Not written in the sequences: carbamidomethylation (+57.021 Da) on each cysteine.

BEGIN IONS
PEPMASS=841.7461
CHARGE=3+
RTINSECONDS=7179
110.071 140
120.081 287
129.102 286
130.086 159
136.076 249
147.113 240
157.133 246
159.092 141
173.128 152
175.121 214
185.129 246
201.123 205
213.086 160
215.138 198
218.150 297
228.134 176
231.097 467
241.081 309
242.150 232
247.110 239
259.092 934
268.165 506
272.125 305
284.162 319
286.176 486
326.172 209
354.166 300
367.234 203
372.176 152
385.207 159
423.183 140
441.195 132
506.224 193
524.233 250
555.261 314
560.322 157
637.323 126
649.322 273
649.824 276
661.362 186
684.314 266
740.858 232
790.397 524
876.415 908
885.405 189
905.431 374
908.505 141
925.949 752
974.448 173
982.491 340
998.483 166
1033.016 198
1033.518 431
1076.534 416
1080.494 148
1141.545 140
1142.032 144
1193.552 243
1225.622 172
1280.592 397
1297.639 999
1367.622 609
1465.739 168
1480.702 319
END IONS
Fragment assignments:
| m/z | ion |
|---|---|
| 175.121 | y1 |
| 661.362 | y6 |
| 790.397 | y7 |
| 905.431 | y8 |
| 1033.518 | y9 |
| 1193.552 | y10 |
| 1280.592 | y11 |
| 1367.622 | y12 |
| 684.314 | y12++ |
| 1480.702 | y13 |
| 740.858 | y13++ |
| 876.415 | y16++ |
| 925.949 | y17++ |
| 982.491 | y18++ |
| 1033.016 | y19++ |
| 1076.534 | y20++ |
| 259.092 | b2 |
| 372.176 | b3 |
| 241.081 | b2-H2O |
| 354.166 | b3-H2O |
| 441.195 | b4-H2O |
| 1225.622 | b12-H2O |
| 231.097 | a2 |
| 173.128 | internal IS-CO |
| 201.123 | internal IS |
| 215.138 | internal TL |
| 272.125 | internal VGD |
| 385.207 | internal LVGD |
Top candidate: EEISTLVGDVLSSCKDETGQSLR
Certainty: confident, 99%
PTMs: only the fixed ones
Explained intensity: 53%
Bond coverage: 15 of 22
From protein: tRNA (guanine(6)-N(2))-methyltransferase THUMP3 (Thumpd3, P97770)
Organism: Mus musculus
Measured neutral mass: 2522.216 Da
Residues whose order the peaks leave open: G8-V10, T18-L22

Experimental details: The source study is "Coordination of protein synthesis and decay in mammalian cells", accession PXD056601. Material from Mus musculus was analysed. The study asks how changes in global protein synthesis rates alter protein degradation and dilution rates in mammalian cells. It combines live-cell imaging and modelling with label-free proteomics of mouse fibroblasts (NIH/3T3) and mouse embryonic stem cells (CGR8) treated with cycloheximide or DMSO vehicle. The peptides come from proteins digested with trypsin. Fragmentation was carried out by HCD, with Orbitrap Exploris 480 as the instrument.